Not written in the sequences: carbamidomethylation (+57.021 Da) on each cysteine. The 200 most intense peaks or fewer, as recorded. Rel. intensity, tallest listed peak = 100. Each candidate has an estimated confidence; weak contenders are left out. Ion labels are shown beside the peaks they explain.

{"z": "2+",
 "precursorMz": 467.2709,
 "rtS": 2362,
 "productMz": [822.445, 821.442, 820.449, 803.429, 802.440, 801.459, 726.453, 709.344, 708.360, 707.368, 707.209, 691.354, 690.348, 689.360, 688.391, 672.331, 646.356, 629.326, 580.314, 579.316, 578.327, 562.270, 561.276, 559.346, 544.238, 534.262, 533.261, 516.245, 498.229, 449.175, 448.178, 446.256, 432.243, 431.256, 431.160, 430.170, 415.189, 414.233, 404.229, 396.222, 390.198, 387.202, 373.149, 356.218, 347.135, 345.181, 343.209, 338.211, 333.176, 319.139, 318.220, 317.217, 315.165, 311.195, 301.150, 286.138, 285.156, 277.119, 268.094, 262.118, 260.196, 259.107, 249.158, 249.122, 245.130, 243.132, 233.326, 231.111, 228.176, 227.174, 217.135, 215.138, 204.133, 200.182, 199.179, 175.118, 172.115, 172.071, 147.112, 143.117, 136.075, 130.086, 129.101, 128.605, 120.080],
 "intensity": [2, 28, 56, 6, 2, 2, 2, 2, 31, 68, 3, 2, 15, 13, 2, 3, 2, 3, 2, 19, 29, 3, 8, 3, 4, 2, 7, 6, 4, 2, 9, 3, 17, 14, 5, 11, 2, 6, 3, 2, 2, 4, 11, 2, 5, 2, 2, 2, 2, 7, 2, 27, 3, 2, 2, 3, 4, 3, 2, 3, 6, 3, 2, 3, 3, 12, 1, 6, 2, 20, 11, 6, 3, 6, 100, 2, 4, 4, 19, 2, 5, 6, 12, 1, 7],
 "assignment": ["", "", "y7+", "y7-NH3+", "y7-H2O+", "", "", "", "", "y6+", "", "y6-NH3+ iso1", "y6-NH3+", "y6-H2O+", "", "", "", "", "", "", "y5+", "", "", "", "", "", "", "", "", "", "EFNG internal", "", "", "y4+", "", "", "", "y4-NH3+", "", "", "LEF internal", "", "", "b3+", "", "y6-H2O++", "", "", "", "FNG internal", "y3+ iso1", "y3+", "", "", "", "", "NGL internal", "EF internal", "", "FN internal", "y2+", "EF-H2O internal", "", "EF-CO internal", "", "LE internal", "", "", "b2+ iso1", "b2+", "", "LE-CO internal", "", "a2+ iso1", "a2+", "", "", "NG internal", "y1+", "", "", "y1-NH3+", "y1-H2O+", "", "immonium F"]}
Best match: ILEFNGLK [99%]
Mods: none
Chemical formula: C44H72N10O12
Precursor error: -6.3 ppm
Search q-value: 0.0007

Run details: Digestion was done with trypsin. The measurements used Orbitrap Exploris 480 as the mass spectrometer and HCD for fragmentation.